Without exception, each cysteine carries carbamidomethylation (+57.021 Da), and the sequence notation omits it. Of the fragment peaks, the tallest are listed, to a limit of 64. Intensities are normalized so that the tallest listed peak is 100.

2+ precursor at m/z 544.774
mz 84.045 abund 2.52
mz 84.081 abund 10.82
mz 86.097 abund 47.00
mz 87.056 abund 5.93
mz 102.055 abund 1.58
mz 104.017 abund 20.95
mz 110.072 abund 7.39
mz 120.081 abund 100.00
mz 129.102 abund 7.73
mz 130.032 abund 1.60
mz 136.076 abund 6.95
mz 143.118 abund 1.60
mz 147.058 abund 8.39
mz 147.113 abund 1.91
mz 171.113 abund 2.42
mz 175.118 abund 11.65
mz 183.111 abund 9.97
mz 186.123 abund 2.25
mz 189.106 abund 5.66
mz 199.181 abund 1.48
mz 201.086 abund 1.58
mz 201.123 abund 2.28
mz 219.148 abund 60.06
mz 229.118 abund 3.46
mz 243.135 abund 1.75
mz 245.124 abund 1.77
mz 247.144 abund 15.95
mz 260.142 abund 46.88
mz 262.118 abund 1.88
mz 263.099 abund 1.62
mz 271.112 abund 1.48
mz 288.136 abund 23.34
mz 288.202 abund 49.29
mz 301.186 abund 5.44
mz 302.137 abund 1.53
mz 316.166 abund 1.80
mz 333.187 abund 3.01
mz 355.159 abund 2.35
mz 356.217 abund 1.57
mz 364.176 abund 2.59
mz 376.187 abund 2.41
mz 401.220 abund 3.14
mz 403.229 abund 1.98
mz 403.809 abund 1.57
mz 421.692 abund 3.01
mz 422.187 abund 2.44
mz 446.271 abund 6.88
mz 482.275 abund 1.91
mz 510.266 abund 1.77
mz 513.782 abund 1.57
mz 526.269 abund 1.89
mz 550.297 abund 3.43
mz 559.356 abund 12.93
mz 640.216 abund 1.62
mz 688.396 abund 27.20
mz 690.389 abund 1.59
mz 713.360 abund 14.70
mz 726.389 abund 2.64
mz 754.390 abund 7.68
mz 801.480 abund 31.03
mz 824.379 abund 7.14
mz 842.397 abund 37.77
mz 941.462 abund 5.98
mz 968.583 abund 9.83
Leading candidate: FVEYFDLR (99%)
Modifications: none; Elemental formula: C53H73N11O14; Cleavages seen: 7 of 7; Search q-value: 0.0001; Protein match: RNA recognition motif-containing protein (TGGT1_223930, A0A125YNA0); Taxon: Toxoplasma gondii; Observed mass: 1087.533 Da
Matched peaks:
ion	m/z
y1+	175.118
y2+	288.202
y3+	403.229
y4+	550.297
y5+	713.360
y6+	842.397
y7+	941.462
b2+	247.144
b3+	376.187
a2+	219.148
int VE-CO	201.123
int VE	229.118
int FD	263.099
immonium E-H2O	84.045
immonium L/I	86.097
immonium E	102.055
immonium F	120.081
immonium Y	136.076

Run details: Species sampled: Toxoplasma gondii GT1. Digestion of the proteins employed trypsin. The instrument in this experiment was Q Exactive Plus.